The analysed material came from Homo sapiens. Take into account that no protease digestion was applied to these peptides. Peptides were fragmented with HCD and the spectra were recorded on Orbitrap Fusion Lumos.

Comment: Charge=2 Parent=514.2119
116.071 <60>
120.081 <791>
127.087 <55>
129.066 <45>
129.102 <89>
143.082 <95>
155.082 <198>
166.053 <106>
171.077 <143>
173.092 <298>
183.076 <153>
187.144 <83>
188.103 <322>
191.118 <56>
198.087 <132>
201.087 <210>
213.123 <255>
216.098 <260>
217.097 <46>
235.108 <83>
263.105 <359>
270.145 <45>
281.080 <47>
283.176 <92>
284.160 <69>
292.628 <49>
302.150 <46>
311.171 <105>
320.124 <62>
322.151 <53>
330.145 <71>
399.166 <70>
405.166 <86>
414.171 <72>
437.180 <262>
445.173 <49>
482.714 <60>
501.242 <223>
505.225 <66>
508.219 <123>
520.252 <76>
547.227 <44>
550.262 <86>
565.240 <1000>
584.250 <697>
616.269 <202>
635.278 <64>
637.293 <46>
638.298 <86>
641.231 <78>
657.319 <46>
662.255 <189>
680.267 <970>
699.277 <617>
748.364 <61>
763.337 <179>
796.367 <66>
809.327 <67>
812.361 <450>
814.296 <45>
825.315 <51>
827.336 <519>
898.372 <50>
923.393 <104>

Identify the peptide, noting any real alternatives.
1) EAFDGARDM[Oxidation], probability 0.99

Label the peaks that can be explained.
166.053 [y1] | 281.080 [y2] | 437.180 [y3] | 508.219 [y4] | 565.240 [y5] | 680.267 [y6] | 827.336 [y7] | 414.171 [y7++] | 898.372 [y8] | 201.087 [b2] | 501.242 [y5-CH4SO] | 547.227 [y5-H2O] | 616.269 [y6-CH4SO] | 662.255 [y6-H2O] | 763.337 [y7-CH4SO] | 809.327 [y7-H2O] | 405.166 [y7-H2O++] | 183.076 [b2-H2O] | 330.145 [b3-H2O] | 445.173 [b4-H2O] | 173.092 [a2] | 129.066 [internal GA] | 235.108 [internal FD-CO] | 263.105 [internal FD] | 320.124 [internal FDG] | 120.081 [Imm-F]

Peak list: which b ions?
b2.

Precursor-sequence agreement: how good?
Referenced to the computed m/z of 514.2111, the error is +1.5 ppm.

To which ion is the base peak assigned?
The peak at m/z 565.240 comes from y5, that is, the last 5 residues (GARDM), charge 1+.